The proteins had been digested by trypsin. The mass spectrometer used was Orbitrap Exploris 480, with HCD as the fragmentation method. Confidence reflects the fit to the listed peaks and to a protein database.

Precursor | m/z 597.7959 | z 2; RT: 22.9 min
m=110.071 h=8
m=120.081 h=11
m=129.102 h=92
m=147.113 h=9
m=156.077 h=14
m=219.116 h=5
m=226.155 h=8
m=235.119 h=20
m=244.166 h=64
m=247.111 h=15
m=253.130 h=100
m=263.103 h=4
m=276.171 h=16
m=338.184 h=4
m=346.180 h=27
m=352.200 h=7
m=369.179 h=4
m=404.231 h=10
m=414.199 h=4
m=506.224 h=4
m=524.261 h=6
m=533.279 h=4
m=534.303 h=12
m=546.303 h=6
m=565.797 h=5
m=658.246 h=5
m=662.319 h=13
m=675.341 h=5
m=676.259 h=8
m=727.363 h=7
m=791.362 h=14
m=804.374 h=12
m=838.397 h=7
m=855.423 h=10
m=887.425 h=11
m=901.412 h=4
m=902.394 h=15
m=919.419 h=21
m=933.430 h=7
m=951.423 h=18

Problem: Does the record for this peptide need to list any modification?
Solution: Yes, as follows: oxidation on M7.

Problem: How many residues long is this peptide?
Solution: Residues: 10.

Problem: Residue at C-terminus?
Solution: Lysine, symbol K.

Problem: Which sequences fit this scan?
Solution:
1) FKQEGVM[+15.9949]DPK (prob. 99%)

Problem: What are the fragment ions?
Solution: 129.102 is y1-H2O, 244.166 is y2, 919.419 is y8, 951.423 is b8, 276.171 is b2, 902.394 is y8-NH3, 791.362 is y7, 662.319 is y6, 120.081 is imm F, 887.425 is b8-CH4SO, 404.231 is b3, 855.423 is y8-CH4SO, 147.113 is y1, 226.155 is y2-H2O, 727.363 is y7-CH4SO, 524.261 is y9^2, 565.797 is prec-CH4SO^2, 414.199 is internal QEGV, 901.412 is y8-H2O, 506.224 is y4, 533.279 is b4

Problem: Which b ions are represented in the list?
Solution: b2, b3, b4 and b8.

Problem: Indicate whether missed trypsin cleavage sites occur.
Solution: The sequence shows 1: after K2.

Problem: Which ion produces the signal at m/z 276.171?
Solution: m/z 276.171 is identified as b2, representing the first 2 residues (FK), charge 1+.

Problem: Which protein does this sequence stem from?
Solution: Thimet oligopeptidase isoform X1 (thop1, A0AC58GQ34), residues 645 to 654.